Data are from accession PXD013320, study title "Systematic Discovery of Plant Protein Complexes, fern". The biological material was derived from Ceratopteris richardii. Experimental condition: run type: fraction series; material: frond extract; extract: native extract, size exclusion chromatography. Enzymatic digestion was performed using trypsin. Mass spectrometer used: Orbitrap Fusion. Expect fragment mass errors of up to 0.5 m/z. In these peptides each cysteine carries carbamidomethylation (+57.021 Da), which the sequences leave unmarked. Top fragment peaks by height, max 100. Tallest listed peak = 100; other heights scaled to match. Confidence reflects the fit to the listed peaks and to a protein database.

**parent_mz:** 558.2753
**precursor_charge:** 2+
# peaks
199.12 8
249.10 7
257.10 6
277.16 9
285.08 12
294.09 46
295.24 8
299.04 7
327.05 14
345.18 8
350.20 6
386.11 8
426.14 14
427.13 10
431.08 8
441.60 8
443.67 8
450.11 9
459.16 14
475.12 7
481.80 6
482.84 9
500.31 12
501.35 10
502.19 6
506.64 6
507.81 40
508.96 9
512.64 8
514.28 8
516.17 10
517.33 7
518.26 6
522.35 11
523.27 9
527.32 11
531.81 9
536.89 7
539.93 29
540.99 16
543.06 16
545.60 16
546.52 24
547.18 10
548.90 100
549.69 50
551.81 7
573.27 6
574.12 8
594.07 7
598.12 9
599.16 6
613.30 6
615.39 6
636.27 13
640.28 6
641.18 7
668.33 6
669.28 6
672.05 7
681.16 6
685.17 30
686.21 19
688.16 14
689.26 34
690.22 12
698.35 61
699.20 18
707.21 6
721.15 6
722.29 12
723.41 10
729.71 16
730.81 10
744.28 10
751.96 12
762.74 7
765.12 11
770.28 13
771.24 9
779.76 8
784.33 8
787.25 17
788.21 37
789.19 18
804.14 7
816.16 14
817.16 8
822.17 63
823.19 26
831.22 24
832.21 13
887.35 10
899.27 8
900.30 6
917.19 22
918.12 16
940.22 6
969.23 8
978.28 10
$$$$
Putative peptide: TPTMYLDFK
Estimated confidence: confident
Theoretical neutral mass: 1114.5369 Da
Bond coverage: 8 of 8
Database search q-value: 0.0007
Labelled peaks:
199.12 b2
294.09 y2
431.08 b4
459.16 y7^2
507.81 y8^2
548.90 p-H2O^2
594.07 b5
685.17 y5
689.26 b6-H2O
690.22 b6-H2O M+1
707.21 b6
804.14 b7-H2O
816.16 y6
817.16 y6 M+1
822.17 b7
823.19 b7 M+1
899.27 y7-H2O
917.19 y7
918.12 y7 M+1
969.23 b8